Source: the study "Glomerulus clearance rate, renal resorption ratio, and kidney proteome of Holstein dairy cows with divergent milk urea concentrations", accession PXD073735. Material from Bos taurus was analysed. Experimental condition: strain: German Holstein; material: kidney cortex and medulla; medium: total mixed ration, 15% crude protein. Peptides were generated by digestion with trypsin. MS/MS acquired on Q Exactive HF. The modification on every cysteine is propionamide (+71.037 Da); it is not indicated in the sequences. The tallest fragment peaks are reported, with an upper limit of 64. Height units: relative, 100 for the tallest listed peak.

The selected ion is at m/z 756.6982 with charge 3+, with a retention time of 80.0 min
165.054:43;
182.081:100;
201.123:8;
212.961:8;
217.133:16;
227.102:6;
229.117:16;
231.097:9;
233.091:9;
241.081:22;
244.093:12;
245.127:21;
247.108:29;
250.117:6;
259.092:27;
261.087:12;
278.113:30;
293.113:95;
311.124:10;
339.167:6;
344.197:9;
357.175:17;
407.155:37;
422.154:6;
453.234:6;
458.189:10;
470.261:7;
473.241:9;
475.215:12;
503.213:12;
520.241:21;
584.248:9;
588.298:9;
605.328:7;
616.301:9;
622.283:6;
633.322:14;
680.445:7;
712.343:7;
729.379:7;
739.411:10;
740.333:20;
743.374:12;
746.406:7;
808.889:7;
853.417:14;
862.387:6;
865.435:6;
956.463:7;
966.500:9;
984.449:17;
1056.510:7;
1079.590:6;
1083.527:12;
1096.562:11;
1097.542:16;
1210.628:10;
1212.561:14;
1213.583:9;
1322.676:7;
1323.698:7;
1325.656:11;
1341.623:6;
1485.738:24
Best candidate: YNELLLGVGHPEYPFVEEY
Confidence: 99%
Alternative assignments: none found
Matched intensity: 64% | Bond coverage: 11 of 18 | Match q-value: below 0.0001 | Order taken from the database: Y1-N2, G7-H10, P11-E12, P14-F15, V16-E17
Peak labels:
165.054:43 "n/a";
182.081:100 "y1";
201.123:8 "internal VE-28";
212.961:8 "n/a";
217.133:16 "internal PF-28";
227.102:6 "internal PE";
229.117:16 "internal VE";
231.097:9 "internal EE-28";
233.091:9 "n/a";
241.081:22 "internal EE-18";
244.093:12 "internal NE";
245.127:21 "internal PF";
247.108:29 "n/a";
250.117:6 "a2";
259.092:27 "internal EE";
261.087:12 "b2-17";
278.113:30 "b2";
293.113:95 "y2-18";
311.124:10 "y2";
339.167:6 "internal NEL-18";
344.197:9 "internal PFV";
357.175:17 "internal NEL";
407.155:37 "b3";
422.154:6 "y3-18";
453.234:6 "n/a";
458.189:10 "n/a";
470.261:7 "internal NELL";
473.241:9 "internal PFVE";
475.215:12 "n/a";
503.213:12 "b4-17";
520.241:21 "b4";
584.248:9 "n/a";
588.298:9 "n/a";
605.328:7 "a5";
616.301:9 "b5-17";
622.283:6 "n/a";
633.322:14 "b5";
680.445:7 "n/a";
712.343:7 "n/a";
729.379:7 "b6-17";
739.411:10 "n/a";
740.333:20 "n/a";
743.374:12 "b13^2+";
746.406:7 "b6";
808.889:7 "n/a";
853.417:14 "n/a";
862.387:6 "n/a";
865.435:6 "b15^2+";
956.463:7 "n/a";
966.500:9 "n/a";
984.449:17 "n/a";
1056.510:7 "n/a";
1079.590:6 "n/a";
1083.527:12 "n/a";
1096.562:11 "b10";
1097.542:16 "n/a";
1210.628:10 "n/a";
1212.561:14 "n/a";
1213.583:9 "n/a";
1322.676:7 "b12";
1323.698:7 "n/a";
1325.656:11 "n/a";
1341.623:6 "n/a";
1485.738:24 "b13"